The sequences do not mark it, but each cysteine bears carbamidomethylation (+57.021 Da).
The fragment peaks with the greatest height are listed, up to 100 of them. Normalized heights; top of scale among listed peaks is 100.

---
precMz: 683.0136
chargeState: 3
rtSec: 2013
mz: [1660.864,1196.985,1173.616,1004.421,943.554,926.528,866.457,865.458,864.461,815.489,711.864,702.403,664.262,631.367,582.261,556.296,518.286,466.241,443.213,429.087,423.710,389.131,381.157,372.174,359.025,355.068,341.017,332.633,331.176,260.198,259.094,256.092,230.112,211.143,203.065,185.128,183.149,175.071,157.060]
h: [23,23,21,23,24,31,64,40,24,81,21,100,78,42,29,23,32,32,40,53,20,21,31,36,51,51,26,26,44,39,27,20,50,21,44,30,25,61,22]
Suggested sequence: DSADKM[Oxidation]PLETQLAIEEIK
Conf.: 0.70
Alternatives: DSADKM[Oxidation]PLETQLALEEIK - 0.30
The I/L forms fit the peaks equally well.
Neutral mass: 2046.019 Da
Assignments (first sequence):
  175.071 a2
  183.149 int(PL-CO)
  185.128 int(LA)
  203.065 b2
  211.143 int(PL)
  230.112 int(TQ)
  256.092 b3-H2O
  259.094 int(EE)
  260.198 y2
  332.633 b6(2+)
  381.157 b7(2+)
  389.131 b4
  443.213 int(AIEE)
  518.286 y4
  631.367 y5
  664.262 b6
  702.403 y6
  815.489 y7
  926.528 y8-NH3
  943.554 y8
  1173.616 y10

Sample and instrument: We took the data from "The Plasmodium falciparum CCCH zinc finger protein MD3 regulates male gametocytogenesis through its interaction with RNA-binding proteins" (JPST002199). The study asks how the CCCH zinc finger protein MD3 controls male gametocyte development in Plasmodium falciparum. Proximity labelling (BioID) of MD3 in gametocytes, followed by mass spectrometry of the biotinylated proteins, was used to map its interaction network. Sample details: organism: Plasmodium falciparum. Proteins were digested with trypsin. The spectra were recorded with HCD fragmentation.